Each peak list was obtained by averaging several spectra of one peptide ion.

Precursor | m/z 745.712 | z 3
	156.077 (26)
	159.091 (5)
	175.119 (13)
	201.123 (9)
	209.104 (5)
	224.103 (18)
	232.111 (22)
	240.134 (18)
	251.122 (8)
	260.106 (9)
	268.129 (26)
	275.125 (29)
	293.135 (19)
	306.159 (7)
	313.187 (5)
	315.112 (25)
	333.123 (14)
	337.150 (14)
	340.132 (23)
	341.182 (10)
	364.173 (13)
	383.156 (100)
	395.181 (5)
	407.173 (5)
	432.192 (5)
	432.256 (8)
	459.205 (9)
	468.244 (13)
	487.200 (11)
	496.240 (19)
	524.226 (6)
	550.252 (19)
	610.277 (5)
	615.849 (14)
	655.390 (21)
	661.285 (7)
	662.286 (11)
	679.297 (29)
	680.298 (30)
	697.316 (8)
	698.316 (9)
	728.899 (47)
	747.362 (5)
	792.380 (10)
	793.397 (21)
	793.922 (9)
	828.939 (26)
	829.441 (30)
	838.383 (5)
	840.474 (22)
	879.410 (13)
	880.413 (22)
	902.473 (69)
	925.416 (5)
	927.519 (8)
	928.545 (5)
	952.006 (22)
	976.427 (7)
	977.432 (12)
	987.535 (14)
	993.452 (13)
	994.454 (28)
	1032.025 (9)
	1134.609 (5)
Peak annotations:
- y1+ +R, 175.119
- y4+ +SVA, 432.256
- y9+, 927.519
- y11++ +FR, 615.849
- y13++ +PQ[Deamidated], 728.899
- y15++ +AE, 828.939
- y17++ +VF, 952.006
- y18++ +C[Carbamidomethyl], 1032.025
- b3+ +ATC[Carbamidomethyl], 333.123
- b4+ +V, 432.192
- b3-H2O+, 315.112
- internal C[Carbamidomethyl]VF, 407.173
- y15++ isotope, 829.441
First choice: ATC[Carbamidomethyl]VFAEPQ[Deamidated]FRPAVVESVAR, probability 0.99
Mods: carbamidomethylation on C3 and deamidation on Q9
Chemical formula: C99H155N27O30S
Calculated monoisotopic mass: 2234.1154 Da
Cleavages seen: 9 of 19
Source protein: High-affinity zinc uptake system protein ZnuA (znuA, P39172)
Residues: 250-269
Organism: Escherichia coli
Order not fixed by the main ion series: A1-T2, A6-E7, P8-Q9, F10-R11, P12-E16, S17-A19

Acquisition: This sample is of Escherichia coli origin. The peptide ions were fragmented by HCD.